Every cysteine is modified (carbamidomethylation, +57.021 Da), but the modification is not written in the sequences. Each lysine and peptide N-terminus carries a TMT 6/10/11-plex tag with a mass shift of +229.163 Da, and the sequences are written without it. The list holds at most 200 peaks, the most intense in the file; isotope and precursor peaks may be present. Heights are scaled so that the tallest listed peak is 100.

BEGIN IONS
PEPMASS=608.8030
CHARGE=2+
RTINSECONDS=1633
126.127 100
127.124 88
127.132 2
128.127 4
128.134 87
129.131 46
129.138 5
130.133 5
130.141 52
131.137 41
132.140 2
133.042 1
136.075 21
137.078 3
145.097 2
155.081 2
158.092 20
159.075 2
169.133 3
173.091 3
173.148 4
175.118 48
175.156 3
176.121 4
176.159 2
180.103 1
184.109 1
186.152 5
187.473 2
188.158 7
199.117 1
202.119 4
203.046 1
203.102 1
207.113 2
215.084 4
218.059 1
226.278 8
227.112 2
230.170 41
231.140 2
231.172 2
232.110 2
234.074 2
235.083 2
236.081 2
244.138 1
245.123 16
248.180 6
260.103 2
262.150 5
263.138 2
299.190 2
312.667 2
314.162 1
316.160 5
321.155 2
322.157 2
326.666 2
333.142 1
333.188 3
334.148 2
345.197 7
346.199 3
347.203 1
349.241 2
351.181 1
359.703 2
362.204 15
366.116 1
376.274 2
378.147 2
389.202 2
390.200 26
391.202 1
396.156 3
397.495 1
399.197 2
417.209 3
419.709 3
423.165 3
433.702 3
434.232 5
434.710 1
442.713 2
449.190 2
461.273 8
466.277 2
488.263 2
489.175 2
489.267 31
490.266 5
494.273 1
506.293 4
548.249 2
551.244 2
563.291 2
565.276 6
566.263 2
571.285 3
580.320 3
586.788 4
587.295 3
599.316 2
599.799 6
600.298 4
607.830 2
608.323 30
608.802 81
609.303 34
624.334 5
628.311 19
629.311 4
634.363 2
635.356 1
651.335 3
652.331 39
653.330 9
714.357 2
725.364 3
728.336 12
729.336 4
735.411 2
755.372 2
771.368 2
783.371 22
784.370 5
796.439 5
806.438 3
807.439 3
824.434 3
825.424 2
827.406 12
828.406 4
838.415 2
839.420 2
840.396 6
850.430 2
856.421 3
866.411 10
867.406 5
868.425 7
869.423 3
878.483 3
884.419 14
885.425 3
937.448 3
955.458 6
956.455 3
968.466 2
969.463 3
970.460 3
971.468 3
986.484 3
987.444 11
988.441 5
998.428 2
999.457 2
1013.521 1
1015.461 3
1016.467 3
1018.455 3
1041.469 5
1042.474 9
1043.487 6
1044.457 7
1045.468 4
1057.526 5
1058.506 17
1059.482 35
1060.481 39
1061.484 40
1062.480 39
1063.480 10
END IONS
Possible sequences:
1. CVYMTASR	0.99
Mods: only the fixed ones
Calculated monoisotopic mass: 1215.5943 Da
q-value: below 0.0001
Protein match: C-type mannose receptor 2 (MRC2, Q9UBG0)
Protein positions: 927-934
Organism: Homo sapiens
Precursor neutral mass: 1215.591 Da
Stretches of unproven order: none
Interpreted peaks: reporter 126.127; reporter 127.124; reporter 127.132; reporter 128.127; reporter 128.134; reporter 129.131; reporter 129.138; reporter 130.133; reporter 130.141; reporter 131.137; reporter+i 132.140; immonium C(cam) 133.042; immonium Y 136.075; immonium Y+i 137.078; internal TA-28 145.097; internal TA-18 155.081; y1-17 158.092; internal AS 159.075; internal TA 173.091; y1 175.118; y1+i 176.121; cleaved tag 230.170; cleaved tag+i 231.172; y2-18 244.138; y2-17 245.123; y2 262.150; internal VY 263.138; y3-17 316.160; y3 333.188; a1 362.204; internal YMT-18 378.147; b1 390.200; b1+i 391.202; internal YMT 396.156; y4-17 417.209; y4 434.232; a2 461.273; b2 489.267; y5-17 548.249; y5 565.276; prec-18^2 599.799; prec-18^2+i 600.298; prec^2 608.802; prec^2+i 609.303; a3 624.334; b3 652.331; b3+i 653.330; y6 728.336; y6+i 729.336; a4 755.372; b4 783.371; b4+i 784.370; y7 827.406; y7+i 828.406; a5 856.421; b5-18 866.411; b5 884.419; b5+i 885.425; b6-18 937.448; b6 955.458; b6+i 956.455

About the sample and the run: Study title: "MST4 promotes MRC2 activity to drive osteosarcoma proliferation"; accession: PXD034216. Species: Homo sapiens. Digestion was done with trypsin. Which instrument and fragmentation? Orbitrap Fusion and HCD.